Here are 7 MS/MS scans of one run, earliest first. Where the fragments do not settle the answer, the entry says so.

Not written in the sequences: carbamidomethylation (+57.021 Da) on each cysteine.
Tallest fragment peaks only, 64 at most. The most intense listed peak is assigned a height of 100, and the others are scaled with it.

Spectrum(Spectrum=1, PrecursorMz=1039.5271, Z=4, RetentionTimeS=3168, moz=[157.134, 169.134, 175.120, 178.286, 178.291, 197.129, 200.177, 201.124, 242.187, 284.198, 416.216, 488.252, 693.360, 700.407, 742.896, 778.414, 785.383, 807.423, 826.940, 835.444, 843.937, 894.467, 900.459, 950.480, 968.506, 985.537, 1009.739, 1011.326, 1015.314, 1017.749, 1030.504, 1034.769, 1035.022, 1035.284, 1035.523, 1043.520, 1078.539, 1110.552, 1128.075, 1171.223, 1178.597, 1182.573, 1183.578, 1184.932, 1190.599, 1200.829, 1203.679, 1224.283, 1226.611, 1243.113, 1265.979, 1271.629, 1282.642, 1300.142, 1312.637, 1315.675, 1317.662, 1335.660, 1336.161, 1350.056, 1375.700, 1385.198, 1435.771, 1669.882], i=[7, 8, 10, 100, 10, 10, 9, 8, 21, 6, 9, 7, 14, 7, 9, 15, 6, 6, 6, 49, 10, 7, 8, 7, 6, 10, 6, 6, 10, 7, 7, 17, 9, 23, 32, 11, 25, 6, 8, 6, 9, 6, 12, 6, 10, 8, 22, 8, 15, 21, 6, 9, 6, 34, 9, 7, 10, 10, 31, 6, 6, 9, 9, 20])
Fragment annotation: 175.120 y_1 | 894.467 y_8 | 1203.679 y_11 | 1435.771 y_13 | 1078.539 y_19²⁺ | 1128.075 y_20²⁺ | 1178.597 y_21²⁺ | 1271.629 y_23²⁺ | 1300.142 y_24²⁺ | 1335.660 y_25²⁺ | 1385.198 y_26²⁺ | 197.129 b_2 | 488.252 b_5 | 700.407 b_7 | 693.360 b_14²⁺ | 742.896 b_15²⁺ | 778.414 b_16²⁺ | 950.480 b_20²⁺ | 1243.113 b_25²⁺ | 1282.642 b_26-H2O²⁺ | 169.134 a_2 | 1034.769 prec-H2O⁴⁺ | 1035.022 prec-NH3⁴⁺ | 201.124 internal TV | 284.198 internal AVL | 1336.161 y_25²⁺ 13C
Proposed peptide: VPYGAVLAKGDGEQVAGGETVANWDPHTMPVITEVSGFVR picked at isotope +1
Posterior probability: 0.90
Other candidates: nothing close
Mods: none
Bonds covered: 15 of 39
Residues the ladder does not order: V1-P2, Y3-A5, V6-L7, A8-Q14, G18-E19, A22-D25, P26-H27, T28-M29, P30-I32, T33-V39

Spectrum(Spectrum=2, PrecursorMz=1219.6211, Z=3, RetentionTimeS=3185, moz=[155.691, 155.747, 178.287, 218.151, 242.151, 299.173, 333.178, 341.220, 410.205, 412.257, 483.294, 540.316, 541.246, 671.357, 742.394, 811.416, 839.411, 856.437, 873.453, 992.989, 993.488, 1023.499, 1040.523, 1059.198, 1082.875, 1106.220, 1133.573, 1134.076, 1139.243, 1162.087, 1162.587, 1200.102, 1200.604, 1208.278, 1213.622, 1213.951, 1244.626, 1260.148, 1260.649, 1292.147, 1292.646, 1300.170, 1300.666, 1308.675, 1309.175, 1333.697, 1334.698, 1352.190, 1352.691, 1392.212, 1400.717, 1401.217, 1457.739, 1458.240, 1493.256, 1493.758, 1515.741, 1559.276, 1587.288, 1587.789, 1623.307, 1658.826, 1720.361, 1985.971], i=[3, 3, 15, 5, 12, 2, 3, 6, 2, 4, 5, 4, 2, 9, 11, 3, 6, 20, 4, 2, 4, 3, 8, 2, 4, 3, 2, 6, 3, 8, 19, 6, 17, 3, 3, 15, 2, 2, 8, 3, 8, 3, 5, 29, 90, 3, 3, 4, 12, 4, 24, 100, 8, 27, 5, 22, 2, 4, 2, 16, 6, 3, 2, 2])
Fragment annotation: 218.151 y_2 | 1985.971 y_17 | 993.488 y_17²⁺ | 1134.076 y_20²⁺ | 1162.587 y_21²⁺ | 1260.649 y_23²⁺ | 1309.175 y_24²⁺ | 1352.691 y_25²⁺ | 1401.217 y_26²⁺ | 1458.240 y_27²⁺ | 1493.758 y_28²⁺ | 1559.276 y_29²⁺ | 1587.789 y_30²⁺ | 1623.307 y_31²⁺ | 1658.826 y_32²⁺ | 1106.220 y_32³⁺ | 1139.243 y_33³⁺ | 242.151 b_2 | 341.220 b_3 | 412.257 b_4 | 483.294 b_5 | 540.316 b_6 | 671.357 b_7 | 742.394 b_8 | 856.437 b_9 | 1040.523 b_11 | 1333.697 b_14 | 1720.361 b_33²⁺ | 1300.170 y_24-H2O²⁺ | 1300.666 y_24-NH3²⁺ | 1392.212 y_26-H2O²⁺ | 839.411 b_9-NH3 | 1023.499 b_11-NH3 | 1213.622 prec-H2O³⁺ | 1213.951 prec-NH3³⁺ | 299.173 internal QVA | 1334.698 b_14 13C
Proposed peptide: LQVAAGMANPSPPVGPALGQQGVNIM[+15.9949]E[+14.0157]FCK[+14.0157]AFNAK
Posterior probability: 0.30
Other candidates: anything else 0.70

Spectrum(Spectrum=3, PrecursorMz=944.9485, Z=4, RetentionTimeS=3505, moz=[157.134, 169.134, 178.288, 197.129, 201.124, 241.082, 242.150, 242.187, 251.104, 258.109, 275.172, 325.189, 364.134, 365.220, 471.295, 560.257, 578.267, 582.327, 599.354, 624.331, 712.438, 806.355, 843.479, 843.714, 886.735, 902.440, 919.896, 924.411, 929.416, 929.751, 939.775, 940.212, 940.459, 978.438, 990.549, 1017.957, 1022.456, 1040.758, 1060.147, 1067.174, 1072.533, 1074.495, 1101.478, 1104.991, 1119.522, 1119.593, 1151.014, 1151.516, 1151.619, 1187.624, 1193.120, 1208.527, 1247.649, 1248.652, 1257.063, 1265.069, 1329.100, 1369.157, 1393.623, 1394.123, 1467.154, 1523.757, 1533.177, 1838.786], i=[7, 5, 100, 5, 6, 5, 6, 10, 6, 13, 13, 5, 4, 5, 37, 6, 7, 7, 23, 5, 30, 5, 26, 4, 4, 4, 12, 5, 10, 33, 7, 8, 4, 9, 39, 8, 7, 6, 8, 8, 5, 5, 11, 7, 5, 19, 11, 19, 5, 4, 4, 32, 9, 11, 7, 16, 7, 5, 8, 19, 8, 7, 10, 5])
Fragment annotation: 275.172 y_3 | 471.295 y_5 | 599.354 y_6 | 712.438 y_7 | 843.479 y_8 | 990.549 y_9 | 1119.593 y_10 | 1247.649 y_11 | 624.331 y_11²⁺ | 251.104 b_2 | 578.267 b_5 | 806.355 b_7 | 1101.478 b_20²⁺ | 1151.014 b_21²⁺ | 1208.527 b_22²⁺ | 1265.069 b_23²⁺ | 1329.100 b_24²⁺ | 1393.623 b_25²⁺ | 1467.154 b_26²⁺ | 201.124 y_2-NH3 | 582.327 y_6-NH3 | 364.134 b_3-H2O | 560.257 b_5-H2O | 978.438 b_18-H2O²⁺ | 169.134 internal PV-CO | 197.129 internal PV | 242.150 internal IQ | 258.109 internal QE | 325.189 internal QPV | 1151.516 b_21²⁺ 13C | 1248.652 y_11 13C | 1394.123 b_25²⁺ 13C
Proposed peptide: YSMPVPMM[+15.9949]NIINGGEHADNNVDIQEFMIQPVGAK picked at isotope +1
Posterior probability: 0.60
Other candidates: YSMPVPM[+15.9949]MNIINGGEHADNNVDIQEFMIQPVGAK picked at isotope +1 0.25; anything else 0.15

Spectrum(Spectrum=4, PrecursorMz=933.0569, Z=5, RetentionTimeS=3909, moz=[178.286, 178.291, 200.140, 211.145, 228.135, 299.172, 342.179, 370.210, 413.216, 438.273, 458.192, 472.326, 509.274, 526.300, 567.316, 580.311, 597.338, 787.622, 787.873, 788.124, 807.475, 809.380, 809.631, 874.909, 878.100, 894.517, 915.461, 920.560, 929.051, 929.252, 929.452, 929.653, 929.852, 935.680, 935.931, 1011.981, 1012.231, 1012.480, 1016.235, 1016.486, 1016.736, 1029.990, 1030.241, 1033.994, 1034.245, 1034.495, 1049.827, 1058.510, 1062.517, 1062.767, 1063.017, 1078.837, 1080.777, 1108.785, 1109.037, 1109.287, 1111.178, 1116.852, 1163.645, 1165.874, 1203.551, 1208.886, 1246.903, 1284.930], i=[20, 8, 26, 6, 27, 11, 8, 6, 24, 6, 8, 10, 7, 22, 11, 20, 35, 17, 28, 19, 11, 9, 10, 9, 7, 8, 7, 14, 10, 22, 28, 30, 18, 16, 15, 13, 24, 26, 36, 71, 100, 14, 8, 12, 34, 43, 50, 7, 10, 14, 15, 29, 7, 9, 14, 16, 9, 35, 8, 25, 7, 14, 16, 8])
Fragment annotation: 472.326 y_4 | 894.517 y_8 | 1049.827 y_26³⁺ | 1078.837 y_27³⁺ | 1116.852 y_28³⁺ | 1165.874 y_29³⁺ | 1208.886 y_30³⁺ | 1246.903 y_31³⁺ | 228.135 b_2 | 342.179 b_3 | 413.216 b_4 | 526.300 b_5 | 597.338 b_6 | 807.475 b_8 | 920.560 b_9 | 1163.645 b_11 | 509.274 b_5-NH3 | 580.311 b_6-NH3 | 200.140 a_2 | 929.051 prec-NH3⁵⁺ | 299.172 internal LNA | 370.210 internal NALA | 438.273 internal PLIN | 567.316 internal PLINE | 929.252 prec-NH3⁵⁺ 13C | 929.452 prec-NH3⁵⁺ 13C2 | 929.653 prec-NH3⁵⁺ 13C3
Proposed peptide: NLNALAPLINEFNSPQCMLCTDDRNPWEIAHEGHIDALIR picked at isotope +3
Posterior probability: 0.65
Other candidates: NLNALAPLINEFN[+0.9840]SPQCMLCTDDRNPWEIAHEGHIDALIR picked at isotope +2 0.10; NLNALAPLINEFNSPQCMLCTDDRN[+0.9840]PWEIAHEGHIDALIR picked at isotope +2 0.10; anything else 0.15

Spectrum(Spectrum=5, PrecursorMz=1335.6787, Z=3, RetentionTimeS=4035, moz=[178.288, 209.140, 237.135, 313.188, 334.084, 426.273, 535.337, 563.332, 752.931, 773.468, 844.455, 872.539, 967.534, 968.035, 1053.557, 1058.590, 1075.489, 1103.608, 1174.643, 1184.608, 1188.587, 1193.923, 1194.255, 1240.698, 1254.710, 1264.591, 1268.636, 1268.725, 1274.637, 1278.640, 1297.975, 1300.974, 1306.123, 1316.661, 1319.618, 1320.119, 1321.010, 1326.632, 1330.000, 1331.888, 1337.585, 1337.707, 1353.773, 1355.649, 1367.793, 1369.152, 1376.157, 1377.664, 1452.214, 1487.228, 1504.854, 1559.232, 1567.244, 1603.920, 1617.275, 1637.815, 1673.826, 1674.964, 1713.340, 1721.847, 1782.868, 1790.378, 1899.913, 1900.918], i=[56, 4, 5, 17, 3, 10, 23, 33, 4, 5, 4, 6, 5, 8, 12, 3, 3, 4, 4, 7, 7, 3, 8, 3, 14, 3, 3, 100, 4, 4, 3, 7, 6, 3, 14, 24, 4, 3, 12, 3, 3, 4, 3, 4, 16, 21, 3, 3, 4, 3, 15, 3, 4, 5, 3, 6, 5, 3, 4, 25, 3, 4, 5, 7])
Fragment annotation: 844.455 y_7 | 1058.590 y_9 | 1268.725 y_11 | 1367.793 y_12 | 1504.854 y_13 | 752.931 y_13²⁺ | 1603.920 y_14 | 1674.964 y_15 | 967.534 y_17²⁺ | 1053.557 y_19²⁺ | 1184.608 y_21²⁺ | 1487.228 y_27²⁺ | 1567.244 y_28²⁺ | 1721.847 y_31²⁺ | 1790.378 y_32²⁺ | 313.188 b_3 | 426.273 b_4 | 563.332 b_5 | 773.468 b_7 | 872.539 b_8 | 1103.608 b_10 | 1174.643 b_11 | 1337.707 b_12 | 1637.815 b_15 | 1899.913 b_17 | 1319.618 b_24²⁺ | 1369.152 b_25²⁺ | 1268.636 y_23-H2O²⁺ | 1713.340 y_31-NH3²⁺ | 535.337 a_5 | 1330.000 prec-NH3³⁺ | 209.140 internal VH-CO | 237.135 internal VH | 968.035 y_17²⁺ 13C | 1320.119 b_24²⁺ 13C | 1900.918 b_17 13C
Proposed peptide: AIQLHPLVCAAYNADFDGDQMAVHVPLTLE[+14.0157]AQLE[+14.0157]AR
Posterior probability: 0.75
Other candidates: anything else 0.25

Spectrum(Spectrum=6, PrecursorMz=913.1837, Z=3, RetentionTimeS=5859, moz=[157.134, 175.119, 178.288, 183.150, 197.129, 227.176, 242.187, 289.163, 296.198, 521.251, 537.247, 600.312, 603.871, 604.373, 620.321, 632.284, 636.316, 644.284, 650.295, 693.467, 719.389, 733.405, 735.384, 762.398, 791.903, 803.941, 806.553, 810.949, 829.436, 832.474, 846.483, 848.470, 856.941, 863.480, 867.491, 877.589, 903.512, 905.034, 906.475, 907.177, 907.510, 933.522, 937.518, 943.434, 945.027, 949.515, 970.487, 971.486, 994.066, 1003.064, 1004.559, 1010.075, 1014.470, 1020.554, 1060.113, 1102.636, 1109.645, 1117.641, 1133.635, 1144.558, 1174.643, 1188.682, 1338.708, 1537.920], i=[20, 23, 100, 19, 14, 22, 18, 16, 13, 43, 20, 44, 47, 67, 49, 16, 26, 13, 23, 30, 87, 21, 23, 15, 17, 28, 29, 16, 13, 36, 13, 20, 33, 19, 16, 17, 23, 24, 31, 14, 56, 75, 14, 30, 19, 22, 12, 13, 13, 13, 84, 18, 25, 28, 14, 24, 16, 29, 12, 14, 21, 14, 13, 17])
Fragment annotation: none
Proposed peptide: unknown

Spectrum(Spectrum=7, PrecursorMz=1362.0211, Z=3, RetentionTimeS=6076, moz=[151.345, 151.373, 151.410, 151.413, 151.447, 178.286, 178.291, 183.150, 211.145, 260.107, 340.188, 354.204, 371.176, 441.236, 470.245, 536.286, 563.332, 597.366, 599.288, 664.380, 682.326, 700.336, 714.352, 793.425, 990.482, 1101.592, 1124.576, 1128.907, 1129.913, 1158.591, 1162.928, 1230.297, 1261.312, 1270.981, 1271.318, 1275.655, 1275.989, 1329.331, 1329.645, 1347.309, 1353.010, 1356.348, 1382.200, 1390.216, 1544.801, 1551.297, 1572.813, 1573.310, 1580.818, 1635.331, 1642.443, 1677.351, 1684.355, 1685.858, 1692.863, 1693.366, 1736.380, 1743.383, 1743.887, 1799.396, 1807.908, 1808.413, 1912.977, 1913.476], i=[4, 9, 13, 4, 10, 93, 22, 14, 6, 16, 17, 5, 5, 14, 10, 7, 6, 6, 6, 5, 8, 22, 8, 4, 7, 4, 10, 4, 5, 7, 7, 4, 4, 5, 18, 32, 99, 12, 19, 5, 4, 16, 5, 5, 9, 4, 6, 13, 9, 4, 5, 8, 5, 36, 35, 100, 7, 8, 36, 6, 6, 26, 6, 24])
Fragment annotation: 563.332 y_4 | 664.380 y_5 | 793.425 y_6 | 990.482 y_16²⁺ | 1382.200 y_24²⁺ | 1572.813 y_28²⁺ | 1692.863 y_30²⁺ | 1743.383 y_31²⁺ | 1807.908 y_32²⁺ | 1912.977 y_34²⁺ | 1275.655 y_34³⁺ | 260.107 b_2 | 470.245 b_4 | 599.288 b_5 | 700.336 b_6 | 1635.331 y_29-H2O²⁺ | 1684.355 y_30-NH3²⁺ | 1799.396 y_32-NH3²⁺ | 682.326 b_6-H2O | 1356.348 prec-NH3³⁺ | 1275.989 y_34³⁺ 13C | 1573.310 y_28²⁺ 13C | 1693.366 y_30²⁺ 13C | 1913.476 y_34²⁺ 13C
Proposed peptide: VCPIETPE[+14.0157]GPNIGLINSLSVYAQTNEYGFLETPYRK
Posterior probability: 0.35
Other candidates: anything else 0.65

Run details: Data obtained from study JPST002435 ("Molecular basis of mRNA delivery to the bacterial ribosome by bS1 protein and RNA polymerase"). This one is from Escherichia coli. The sample: fraction: peptide SEC fraction 5. Peptides were produced with trypsin as the protease. The peptide ions were fragmented by HCD; the mass spectrometer was Orbitrap Fusion Lumos.